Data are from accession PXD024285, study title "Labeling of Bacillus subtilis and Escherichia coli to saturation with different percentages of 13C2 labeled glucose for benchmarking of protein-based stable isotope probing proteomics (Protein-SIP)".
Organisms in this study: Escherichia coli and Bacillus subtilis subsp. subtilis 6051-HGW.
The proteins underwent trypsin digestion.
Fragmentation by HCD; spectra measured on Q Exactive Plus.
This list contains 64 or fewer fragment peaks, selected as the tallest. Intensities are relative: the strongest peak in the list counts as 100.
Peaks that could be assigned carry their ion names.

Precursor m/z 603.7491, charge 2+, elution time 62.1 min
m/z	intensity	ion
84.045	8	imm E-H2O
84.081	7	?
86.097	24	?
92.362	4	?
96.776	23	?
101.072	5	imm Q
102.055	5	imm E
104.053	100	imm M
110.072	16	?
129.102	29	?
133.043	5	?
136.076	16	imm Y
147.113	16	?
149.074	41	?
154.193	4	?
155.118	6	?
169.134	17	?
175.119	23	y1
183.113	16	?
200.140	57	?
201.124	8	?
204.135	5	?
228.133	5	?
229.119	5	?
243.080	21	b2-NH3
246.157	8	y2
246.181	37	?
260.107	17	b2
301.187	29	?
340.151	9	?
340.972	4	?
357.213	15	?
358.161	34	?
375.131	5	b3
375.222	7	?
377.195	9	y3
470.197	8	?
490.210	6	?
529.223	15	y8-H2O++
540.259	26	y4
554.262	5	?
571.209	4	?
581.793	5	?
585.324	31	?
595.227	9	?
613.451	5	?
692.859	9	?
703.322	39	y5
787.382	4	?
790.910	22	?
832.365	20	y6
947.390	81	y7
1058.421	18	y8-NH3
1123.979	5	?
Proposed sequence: MQDEYYMAR
Assignment confidence: 0.99
Calculated monoisotopic mass: 1205.4845 Da
Mass error: -0.7 ppm
Bond coverage: 7 of 8
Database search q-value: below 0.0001
Protein: Riboflavin biosynthesis protein RibD (ribD, P25539)
Location: 1-9
Taxon: Escherichia coli
Order taken from the database: M1-Q2